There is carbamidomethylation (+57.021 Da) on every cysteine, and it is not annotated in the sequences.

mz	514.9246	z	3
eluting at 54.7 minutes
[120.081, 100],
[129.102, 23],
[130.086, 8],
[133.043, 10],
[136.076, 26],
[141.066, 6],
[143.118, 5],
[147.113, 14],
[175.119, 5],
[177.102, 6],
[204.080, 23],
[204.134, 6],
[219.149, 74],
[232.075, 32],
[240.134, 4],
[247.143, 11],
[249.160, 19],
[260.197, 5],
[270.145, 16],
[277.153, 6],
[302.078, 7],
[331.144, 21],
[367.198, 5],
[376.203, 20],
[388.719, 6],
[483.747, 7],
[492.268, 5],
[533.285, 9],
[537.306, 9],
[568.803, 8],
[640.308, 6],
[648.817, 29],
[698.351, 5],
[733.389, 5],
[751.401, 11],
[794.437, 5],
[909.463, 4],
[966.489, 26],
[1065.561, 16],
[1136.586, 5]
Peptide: FVCAVGDEKYNIK
Match confidence: 99%
Alternative assignments: none close
Formula: C69H107N17O21S
Calculated mass: 1541.7548 Da
Mass error: -1.8 ppm
Intensity explained: 79%
Backbone bonds with an ion: 10 of 12
Taxon: Liquorilactobacillus hordei
Observed mass: 1541.752 Da
Residues whose order the peaks leave open: E8-K9, Y10-N11
Peaks accounted for:
[120.081, 100] <immonium F>,
[129.102, 23] <y1-H2O>,
[130.086, 8] <y1-NH3>,
[133.043, 10] <immonium C(cam)>,
[136.076, 26] <immonium Y>,
[141.066, 6] <unknown>,
[143.118, 5] <unknown>,
[147.113, 14] <y1>,
[175.119, 5] <unknown>,
[177.102, 6] <unknown>,
[204.080, 23] <internal CA-CO>,
[204.134, 6] <unknown>,
[219.149, 74] <a2>,
[232.075, 32] <internal CA>,
[240.134, 4] <unknown>,
[247.143, 11] <b2>,
[249.160, 19] <unknown>,
[260.197, 5] <y2>,
[270.145, 16] <unknown>,
[277.153, 6] <unknown>,
[302.078, 7] <unknown>,
[331.144, 21] <internal VCA>,
[367.198, 5] <unknown>,
[376.203, 20] <unknown>,
[388.719, 6] <y6-H2O 2+>,
[483.747, 7] <y8 2+>,
[492.268, 5] <unknown>,
[533.285, 9] <y9 2+>,
[537.306, 9] <y4>,
[568.803, 8] <y10 2+>,
[640.308, 6] <y11-NH3 2+>,
[648.817, 29] <y11 2+>,
[698.351, 5] <y12 2+>,
[733.389, 5] <unknown>,
[751.401, 11] <unknown>,
[794.437, 5] <y6>,
[909.463, 4] <y7>,
[966.489, 26] <y8>,
[1065.561, 16] <y9>,
[1136.586, 5] <y10>

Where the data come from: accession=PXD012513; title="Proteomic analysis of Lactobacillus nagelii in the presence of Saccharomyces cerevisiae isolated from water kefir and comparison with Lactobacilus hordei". Recorded for this sample: organism: Liquorilactobacillus hordei; strain: TMW 1.1822; material: whole culture cells; treatment: none (single culture); time: 10 hour; medium: water kefir medium. Proteins were proteolysed with trypsin. Instrument: Q Exactive HF; fragmentation: HCD.